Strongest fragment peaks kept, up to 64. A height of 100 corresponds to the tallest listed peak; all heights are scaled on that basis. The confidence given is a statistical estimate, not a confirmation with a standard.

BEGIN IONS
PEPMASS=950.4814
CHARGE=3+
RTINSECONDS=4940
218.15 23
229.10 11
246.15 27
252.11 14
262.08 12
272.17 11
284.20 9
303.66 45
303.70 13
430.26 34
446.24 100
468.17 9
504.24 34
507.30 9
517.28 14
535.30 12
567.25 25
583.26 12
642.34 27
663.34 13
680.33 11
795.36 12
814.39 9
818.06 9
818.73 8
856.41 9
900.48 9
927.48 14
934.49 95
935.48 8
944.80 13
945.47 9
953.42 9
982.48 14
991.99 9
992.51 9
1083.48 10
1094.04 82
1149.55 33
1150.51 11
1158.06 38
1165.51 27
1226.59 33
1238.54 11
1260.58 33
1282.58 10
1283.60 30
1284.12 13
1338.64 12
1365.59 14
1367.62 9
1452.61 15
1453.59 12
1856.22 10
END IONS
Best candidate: AVLNHQGFDAGPLRLPLVAC(cam)TDEEAR
How sure: 90%
Alternative assignments: none close
Chemical formula: C123H197N37O39S
Bonds covered: 10 of 25
Protein match: 4-hydroxy-tetrahydrodipicolinate synthase (dapA, Q8DUE5)
Location: 260-285
Observed mass: 2848.422 Da
Order taken from the database: A1-L3, G7-F8, A10-L15, P16-L17, V18-D22, A25-R26
Ion assignments:
y2	246.15
int(NH)	252.11
int(C(cam)T)	262.08
b3	284.20
y4	504.24
a5	507.30
b5-H2O	517.28
b5	535.30
b6	663.34
b17++	900.48
y17++	934.49
precursor-NH3+++	944.80
b9	982.48
y18++	991.99
y20++	1094.04
y21-NH3++	1149.55
y21++	1158.06
y22++	1226.59
y11	1260.58
y23++	1283.60

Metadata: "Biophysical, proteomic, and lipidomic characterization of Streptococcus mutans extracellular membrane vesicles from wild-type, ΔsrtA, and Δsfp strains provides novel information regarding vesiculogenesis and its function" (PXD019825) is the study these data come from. Species of origin: Streptococcus mutans serotype C. Sample conditions: material: cytoplasmic membrane; medium: Terleckyj defined medium; genotype: wild type. Proteins were digested with trypsin. Spectrometer: Q Exactive HF.